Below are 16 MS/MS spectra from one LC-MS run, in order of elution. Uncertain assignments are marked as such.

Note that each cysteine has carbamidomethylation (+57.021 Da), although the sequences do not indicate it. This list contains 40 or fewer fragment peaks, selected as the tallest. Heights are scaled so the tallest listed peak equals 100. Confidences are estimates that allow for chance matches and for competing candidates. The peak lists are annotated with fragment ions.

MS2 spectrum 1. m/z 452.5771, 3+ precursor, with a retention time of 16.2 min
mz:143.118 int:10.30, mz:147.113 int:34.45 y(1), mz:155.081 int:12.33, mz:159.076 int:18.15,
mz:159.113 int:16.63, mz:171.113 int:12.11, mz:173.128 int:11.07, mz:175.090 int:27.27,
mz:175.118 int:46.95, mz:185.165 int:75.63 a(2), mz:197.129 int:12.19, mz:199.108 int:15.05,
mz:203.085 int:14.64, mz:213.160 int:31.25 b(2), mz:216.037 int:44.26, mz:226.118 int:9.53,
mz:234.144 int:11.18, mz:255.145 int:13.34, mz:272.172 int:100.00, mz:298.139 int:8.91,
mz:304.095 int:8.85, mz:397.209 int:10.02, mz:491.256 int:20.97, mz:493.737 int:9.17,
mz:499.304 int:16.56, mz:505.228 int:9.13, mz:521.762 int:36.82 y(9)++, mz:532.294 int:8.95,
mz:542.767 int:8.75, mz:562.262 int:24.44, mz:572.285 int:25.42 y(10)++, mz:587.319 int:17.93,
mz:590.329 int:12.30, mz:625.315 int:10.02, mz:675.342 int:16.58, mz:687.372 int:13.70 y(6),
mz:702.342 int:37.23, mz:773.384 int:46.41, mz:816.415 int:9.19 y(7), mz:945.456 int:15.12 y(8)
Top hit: LVTPEEERSPAK (prob. 99%)
Explained intensity: 27%
Cleavages seen: 6 of 11
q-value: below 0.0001

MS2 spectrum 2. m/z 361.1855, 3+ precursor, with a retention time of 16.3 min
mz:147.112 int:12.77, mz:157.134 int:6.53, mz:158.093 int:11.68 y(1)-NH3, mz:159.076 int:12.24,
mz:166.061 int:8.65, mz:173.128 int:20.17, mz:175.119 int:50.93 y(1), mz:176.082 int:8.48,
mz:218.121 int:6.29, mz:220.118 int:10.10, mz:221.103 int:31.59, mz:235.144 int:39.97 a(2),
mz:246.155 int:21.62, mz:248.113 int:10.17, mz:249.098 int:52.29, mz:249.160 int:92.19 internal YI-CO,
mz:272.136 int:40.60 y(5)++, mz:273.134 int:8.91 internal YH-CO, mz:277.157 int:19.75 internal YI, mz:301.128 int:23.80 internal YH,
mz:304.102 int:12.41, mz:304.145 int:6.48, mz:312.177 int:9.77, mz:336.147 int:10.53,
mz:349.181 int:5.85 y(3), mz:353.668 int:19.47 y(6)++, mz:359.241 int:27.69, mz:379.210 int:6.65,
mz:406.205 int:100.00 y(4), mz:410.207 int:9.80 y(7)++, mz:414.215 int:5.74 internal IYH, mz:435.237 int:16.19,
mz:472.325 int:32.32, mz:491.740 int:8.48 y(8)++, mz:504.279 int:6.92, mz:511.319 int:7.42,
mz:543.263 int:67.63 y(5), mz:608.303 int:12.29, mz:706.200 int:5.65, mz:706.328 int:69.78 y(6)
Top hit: VYIYHGSSR (prob. 99%)
Explained intensity: 62%
Cleavages seen: 7 of 8
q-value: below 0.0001

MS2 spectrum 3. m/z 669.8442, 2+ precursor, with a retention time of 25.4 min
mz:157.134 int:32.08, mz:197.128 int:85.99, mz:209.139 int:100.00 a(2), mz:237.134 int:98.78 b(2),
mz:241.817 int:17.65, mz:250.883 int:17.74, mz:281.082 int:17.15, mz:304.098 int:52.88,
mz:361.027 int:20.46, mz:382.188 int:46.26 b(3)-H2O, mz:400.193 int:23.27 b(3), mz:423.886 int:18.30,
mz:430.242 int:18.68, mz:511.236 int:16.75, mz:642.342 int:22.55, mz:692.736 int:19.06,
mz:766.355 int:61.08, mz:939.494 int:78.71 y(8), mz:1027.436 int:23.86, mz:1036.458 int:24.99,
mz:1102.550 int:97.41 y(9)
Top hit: HVYPAEPELQR (prob. 60%)

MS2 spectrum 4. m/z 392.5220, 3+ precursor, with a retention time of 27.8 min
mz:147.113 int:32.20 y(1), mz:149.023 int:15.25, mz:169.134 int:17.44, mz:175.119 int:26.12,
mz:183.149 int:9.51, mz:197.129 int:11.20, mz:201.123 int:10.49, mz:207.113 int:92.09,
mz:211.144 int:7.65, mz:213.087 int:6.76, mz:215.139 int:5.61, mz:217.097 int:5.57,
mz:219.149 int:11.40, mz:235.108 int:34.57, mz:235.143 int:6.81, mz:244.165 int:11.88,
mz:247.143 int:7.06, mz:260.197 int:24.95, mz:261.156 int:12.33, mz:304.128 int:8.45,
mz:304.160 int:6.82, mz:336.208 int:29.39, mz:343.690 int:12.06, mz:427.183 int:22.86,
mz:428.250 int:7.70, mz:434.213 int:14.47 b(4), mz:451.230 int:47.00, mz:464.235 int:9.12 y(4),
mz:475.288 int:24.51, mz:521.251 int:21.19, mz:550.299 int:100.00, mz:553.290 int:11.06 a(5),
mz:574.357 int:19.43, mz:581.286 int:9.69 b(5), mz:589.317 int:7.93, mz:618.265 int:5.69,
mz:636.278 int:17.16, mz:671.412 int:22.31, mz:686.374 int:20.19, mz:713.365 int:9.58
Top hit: RYGGFMTSEK (prob. 90%)
Explained intensity: 10%
Cleavages seen: 4 of 9
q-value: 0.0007

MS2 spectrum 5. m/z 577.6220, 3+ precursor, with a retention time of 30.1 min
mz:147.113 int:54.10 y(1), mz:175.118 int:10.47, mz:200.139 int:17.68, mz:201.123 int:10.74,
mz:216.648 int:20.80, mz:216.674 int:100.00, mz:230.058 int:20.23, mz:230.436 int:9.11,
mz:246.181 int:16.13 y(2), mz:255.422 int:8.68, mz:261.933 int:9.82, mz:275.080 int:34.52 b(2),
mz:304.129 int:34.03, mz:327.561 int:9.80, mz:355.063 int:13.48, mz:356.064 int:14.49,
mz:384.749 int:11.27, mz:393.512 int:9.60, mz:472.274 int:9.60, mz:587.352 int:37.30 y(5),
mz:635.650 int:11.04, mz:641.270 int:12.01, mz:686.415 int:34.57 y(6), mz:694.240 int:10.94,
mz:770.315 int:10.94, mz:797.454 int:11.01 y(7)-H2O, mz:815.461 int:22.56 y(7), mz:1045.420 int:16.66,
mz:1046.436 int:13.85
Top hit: CNIRNEEEVNNLVK (prob. 90%)
Explained intensity: 35%
Cleavages seen: 6 of 13
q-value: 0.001

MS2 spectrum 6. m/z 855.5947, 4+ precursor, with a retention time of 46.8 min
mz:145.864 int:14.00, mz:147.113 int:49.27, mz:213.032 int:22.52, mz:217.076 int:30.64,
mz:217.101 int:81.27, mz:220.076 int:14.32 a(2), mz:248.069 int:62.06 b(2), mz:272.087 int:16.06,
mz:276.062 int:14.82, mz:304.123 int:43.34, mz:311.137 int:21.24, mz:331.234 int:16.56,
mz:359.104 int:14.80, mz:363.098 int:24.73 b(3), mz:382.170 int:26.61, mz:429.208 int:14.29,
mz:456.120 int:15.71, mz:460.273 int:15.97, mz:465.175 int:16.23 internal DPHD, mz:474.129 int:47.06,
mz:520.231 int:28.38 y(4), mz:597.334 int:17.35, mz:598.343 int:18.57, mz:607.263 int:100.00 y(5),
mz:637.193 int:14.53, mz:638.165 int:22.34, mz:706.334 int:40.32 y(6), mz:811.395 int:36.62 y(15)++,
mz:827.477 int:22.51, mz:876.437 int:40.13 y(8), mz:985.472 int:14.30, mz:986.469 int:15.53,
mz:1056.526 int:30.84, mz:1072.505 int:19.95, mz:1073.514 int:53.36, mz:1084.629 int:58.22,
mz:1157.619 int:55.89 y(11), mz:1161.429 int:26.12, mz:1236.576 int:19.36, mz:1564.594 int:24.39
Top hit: SCDCDPMGSQDGGRCDPHDDPALGLVSGQCR (prob. 90%)
Explained intensity: 34%
Cleavages seen: 8 of 30
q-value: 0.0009

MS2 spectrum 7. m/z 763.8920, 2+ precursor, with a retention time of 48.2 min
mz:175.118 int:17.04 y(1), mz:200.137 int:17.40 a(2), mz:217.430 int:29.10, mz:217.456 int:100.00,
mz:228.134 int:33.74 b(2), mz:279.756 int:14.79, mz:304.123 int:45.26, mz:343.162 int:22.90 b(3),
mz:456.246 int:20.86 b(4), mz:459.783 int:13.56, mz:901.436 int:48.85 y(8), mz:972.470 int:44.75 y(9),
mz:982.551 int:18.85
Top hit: NLDLVAPTAEEAQR (prob. 90%)
Explained intensity: 48%
Cleavages seen: 6 of 13
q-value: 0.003

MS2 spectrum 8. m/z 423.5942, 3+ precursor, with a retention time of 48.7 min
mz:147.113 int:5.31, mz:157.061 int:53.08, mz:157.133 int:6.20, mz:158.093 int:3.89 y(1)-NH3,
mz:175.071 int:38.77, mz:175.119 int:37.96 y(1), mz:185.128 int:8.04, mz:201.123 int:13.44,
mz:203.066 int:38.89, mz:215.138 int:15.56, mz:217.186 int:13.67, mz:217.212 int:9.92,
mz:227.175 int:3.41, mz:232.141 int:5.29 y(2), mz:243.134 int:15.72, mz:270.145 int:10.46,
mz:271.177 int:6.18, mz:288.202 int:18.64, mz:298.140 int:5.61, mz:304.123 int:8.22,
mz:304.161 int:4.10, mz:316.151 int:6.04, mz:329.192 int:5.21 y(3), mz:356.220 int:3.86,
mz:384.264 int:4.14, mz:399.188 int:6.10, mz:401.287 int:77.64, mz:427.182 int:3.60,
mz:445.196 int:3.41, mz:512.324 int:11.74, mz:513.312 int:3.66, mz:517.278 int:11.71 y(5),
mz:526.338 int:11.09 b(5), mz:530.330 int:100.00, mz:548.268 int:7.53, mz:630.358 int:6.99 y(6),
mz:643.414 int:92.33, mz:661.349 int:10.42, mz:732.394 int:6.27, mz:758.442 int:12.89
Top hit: KGINILISTPGR (prob. 90%)
Explained intensity: 12%
Cleavages seen: 6 of 11
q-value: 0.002
Looks chimeric with: SDLELLR/2 at m/z 423.24, with 203.066 -> b(2); 288.202 -> y(2); 316.151 -> b(3); 401.287 -> y(3); 445.196 -> b(4); 530.330 -> y(4); 643.414 -> y(5); 758.442 -> y(6)

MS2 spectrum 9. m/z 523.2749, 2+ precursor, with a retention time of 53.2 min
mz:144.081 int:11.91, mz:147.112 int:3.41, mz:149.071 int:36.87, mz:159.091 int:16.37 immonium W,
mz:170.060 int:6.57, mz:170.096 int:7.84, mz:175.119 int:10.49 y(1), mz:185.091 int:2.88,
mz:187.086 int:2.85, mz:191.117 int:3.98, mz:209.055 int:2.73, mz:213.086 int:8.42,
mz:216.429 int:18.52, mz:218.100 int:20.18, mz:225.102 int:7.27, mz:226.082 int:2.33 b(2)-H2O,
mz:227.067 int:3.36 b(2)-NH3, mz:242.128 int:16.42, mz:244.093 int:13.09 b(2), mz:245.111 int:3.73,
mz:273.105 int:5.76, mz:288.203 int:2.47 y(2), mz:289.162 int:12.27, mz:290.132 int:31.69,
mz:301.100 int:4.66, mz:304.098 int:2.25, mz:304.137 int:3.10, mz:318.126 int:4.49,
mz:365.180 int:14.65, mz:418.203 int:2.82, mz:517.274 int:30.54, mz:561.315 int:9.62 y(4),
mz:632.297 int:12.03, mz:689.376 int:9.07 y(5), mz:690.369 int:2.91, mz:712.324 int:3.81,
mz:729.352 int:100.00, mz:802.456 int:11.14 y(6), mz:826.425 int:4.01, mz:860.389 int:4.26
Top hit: DQLQSWIR (prob. 99%)
Explained intensity: 17%
Cleavages seen: 5 of 7
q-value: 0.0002

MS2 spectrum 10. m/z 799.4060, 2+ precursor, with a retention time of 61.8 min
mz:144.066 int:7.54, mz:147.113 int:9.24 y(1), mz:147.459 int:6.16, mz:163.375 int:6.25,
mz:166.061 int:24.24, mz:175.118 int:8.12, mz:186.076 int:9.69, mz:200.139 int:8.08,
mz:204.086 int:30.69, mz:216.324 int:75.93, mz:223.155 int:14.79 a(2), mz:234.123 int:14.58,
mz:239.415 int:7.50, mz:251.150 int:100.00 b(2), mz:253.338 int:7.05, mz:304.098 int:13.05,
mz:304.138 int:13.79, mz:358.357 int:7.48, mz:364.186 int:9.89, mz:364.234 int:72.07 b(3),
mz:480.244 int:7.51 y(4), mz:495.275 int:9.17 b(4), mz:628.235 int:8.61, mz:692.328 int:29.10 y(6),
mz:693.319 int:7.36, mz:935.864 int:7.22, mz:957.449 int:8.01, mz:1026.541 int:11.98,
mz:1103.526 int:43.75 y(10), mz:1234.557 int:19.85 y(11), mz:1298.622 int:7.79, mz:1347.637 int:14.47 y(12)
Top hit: IHIMPSLNPDGFEK (prob. 90%)
Explained intensity: 52%
Cleavages seen: 6 of 13
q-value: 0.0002

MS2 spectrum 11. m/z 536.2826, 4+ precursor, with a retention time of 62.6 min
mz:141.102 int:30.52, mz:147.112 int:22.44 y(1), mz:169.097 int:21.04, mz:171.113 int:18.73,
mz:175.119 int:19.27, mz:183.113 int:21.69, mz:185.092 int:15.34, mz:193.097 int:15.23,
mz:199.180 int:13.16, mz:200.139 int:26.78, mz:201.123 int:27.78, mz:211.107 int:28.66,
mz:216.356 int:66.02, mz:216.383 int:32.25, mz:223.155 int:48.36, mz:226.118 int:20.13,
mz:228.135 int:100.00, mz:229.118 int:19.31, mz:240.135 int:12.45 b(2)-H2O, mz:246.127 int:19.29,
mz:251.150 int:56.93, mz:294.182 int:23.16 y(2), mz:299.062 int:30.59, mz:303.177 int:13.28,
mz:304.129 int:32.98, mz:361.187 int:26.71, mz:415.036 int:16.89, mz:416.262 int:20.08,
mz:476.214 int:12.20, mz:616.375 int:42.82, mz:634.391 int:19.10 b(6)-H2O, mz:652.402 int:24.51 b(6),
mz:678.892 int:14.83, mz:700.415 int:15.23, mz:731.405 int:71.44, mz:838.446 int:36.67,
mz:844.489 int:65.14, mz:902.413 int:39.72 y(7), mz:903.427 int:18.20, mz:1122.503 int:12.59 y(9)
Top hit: EKLPLAISPAGYPCDHVFK (prob. 90%)
Explained intensity: 13%
Cleavages seen: 5 of 18
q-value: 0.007

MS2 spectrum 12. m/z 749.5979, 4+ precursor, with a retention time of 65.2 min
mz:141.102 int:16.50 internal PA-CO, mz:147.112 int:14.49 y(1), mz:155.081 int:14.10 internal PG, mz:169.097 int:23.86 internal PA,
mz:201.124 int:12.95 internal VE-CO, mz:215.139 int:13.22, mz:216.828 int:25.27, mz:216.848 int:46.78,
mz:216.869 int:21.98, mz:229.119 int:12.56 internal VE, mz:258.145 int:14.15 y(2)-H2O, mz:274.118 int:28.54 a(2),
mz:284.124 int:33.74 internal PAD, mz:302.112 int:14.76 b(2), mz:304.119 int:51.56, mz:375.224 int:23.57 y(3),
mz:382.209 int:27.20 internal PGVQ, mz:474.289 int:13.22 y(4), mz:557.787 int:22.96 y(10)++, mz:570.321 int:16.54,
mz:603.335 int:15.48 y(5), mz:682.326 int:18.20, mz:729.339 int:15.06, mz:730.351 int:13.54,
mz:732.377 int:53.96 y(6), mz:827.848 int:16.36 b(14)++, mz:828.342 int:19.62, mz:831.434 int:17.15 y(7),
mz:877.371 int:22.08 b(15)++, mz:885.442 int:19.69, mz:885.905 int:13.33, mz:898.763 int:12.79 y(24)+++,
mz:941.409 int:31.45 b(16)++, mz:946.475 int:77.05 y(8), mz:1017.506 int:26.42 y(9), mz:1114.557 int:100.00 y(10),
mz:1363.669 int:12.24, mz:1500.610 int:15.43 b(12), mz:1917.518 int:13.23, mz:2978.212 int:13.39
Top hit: DWDWRETGTEHSPGVQPADVEEVVEK (prob. 99%)
Explained intensity: 68%
Cleavages seen: 13 of 25
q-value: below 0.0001

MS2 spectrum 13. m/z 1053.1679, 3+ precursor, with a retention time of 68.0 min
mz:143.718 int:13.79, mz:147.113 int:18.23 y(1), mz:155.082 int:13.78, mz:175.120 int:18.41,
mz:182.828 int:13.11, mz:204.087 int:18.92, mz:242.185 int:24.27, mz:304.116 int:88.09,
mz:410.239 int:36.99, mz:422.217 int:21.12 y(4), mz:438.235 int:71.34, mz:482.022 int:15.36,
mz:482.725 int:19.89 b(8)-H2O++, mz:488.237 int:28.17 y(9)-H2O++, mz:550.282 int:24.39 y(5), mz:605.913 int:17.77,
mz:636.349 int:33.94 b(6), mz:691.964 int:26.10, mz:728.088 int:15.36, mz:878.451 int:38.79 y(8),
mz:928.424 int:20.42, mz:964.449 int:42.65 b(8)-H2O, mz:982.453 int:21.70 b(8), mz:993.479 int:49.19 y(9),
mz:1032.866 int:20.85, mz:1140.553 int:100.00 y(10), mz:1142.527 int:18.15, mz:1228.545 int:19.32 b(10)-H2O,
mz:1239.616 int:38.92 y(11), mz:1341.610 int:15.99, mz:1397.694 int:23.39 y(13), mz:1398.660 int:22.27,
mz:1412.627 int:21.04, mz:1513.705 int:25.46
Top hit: KGDVVHCWYTGTLQDGTVFDTNIQTSSK (prob. 90%)
Explained intensity: 48%
Cleavages seen: 10 of 27
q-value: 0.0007

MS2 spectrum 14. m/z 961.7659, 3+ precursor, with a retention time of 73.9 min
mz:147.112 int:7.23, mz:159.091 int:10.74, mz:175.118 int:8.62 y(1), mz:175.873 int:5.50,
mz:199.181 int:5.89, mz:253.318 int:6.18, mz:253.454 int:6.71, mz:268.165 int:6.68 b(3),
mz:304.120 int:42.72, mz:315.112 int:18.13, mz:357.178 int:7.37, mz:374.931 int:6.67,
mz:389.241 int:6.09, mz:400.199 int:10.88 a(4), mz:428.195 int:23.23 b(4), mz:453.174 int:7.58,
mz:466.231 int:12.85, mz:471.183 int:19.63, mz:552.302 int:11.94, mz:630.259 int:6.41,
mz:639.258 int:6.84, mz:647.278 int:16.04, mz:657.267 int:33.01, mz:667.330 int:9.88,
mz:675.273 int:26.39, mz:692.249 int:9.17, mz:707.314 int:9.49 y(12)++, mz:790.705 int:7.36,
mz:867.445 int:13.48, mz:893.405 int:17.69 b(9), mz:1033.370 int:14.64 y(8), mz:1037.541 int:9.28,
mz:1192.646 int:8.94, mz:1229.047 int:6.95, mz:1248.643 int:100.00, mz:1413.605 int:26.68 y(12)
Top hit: LPGCPPGVDPM[Oxidation]VSFPVALSCHCGPCR (prob. 60%)

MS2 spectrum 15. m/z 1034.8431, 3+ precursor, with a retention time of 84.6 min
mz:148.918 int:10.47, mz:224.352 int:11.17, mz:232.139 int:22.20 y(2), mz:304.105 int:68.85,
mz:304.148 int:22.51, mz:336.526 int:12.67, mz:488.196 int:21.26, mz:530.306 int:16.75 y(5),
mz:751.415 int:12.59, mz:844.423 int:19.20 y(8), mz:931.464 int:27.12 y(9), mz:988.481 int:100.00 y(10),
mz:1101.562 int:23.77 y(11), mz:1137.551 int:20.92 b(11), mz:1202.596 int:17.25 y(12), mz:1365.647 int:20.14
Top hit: VASGNDHLVMLTVDGDLYTLGSGEQGQLGR (prob. 90%)
Explained intensity: 58%
Cleavages seen: 8 of 29
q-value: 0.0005

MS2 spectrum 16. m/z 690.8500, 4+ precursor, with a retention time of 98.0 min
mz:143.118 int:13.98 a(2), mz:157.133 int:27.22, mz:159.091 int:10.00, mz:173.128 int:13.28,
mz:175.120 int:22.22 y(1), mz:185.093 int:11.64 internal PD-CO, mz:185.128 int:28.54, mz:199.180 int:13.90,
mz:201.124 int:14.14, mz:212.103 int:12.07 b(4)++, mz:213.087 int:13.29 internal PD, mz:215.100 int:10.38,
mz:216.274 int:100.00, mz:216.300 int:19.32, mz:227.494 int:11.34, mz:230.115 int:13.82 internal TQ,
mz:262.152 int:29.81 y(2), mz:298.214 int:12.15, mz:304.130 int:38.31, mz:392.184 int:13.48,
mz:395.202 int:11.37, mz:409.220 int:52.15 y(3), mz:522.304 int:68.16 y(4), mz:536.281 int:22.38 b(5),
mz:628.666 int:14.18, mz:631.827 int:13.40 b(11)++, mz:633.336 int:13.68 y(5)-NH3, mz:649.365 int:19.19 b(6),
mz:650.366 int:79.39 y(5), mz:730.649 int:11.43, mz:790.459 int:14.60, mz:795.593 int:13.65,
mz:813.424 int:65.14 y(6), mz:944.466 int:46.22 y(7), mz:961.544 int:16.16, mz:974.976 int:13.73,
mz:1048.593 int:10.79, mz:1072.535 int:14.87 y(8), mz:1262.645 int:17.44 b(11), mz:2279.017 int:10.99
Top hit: GLDHLLDENRVPDLTQMYQLFSR (prob. 99%)
Explained intensity: 55%
Cleavages seen: 12 of 22
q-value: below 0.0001

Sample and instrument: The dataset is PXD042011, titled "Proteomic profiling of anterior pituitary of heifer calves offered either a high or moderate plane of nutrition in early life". The sample under study is from Bos taurus. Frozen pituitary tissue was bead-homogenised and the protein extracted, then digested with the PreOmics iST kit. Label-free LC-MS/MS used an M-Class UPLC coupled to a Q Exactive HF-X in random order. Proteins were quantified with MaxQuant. Experimental condition: material: anterior pituitary; time: 21 weeks of age. Protease: trypsin. The peptide ions were fragmented by HCD.